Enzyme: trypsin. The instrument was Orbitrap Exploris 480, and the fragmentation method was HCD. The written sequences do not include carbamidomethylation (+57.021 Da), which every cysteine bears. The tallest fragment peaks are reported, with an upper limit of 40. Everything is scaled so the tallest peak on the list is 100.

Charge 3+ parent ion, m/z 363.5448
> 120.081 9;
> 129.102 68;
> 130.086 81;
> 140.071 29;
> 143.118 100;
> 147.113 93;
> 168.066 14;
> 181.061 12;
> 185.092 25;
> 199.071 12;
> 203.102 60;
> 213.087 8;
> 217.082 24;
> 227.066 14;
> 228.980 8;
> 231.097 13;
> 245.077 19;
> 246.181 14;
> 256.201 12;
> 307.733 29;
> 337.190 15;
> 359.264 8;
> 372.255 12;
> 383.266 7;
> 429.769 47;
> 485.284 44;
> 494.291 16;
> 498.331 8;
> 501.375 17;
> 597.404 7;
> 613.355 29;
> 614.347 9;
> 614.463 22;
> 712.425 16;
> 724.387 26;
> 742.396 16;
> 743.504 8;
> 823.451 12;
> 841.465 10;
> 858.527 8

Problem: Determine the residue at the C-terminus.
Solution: Lysine, i.e. K.

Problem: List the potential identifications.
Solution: {"TEDELK(+14.02)LVK": "probable"}

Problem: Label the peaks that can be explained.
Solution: 129.102 -> y1-H2O | 130.086 -> y1-NH3 | 147.113 -> y1 | 203.102 -> a2 | 213.087 -> b2-H2O | 217.082 -> int(ED-CO) | 227.066 -> int(ED-H2O) | 231.097 -> b2 | 245.077 -> int(ED) | 246.181 -> y2 | 256.201 -> int(LK(+14.02)) | 307.733 -> y5++ | 359.264 -> y3 | 372.255 -> y6++ | 429.769 -> y7++ | 485.284 -> y8-H2O++ | 494.291 -> y8++ | 498.331 -> int(ELK(+14.02)L) | 501.375 -> y4 | 614.463 -> y5 | 743.504 -> y6 | 858.527 -> y7

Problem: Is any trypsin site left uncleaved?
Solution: None present.

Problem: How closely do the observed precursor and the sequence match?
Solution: The calculated m/z equals 363.5448; accordingly, the error equals +0.1 ppm.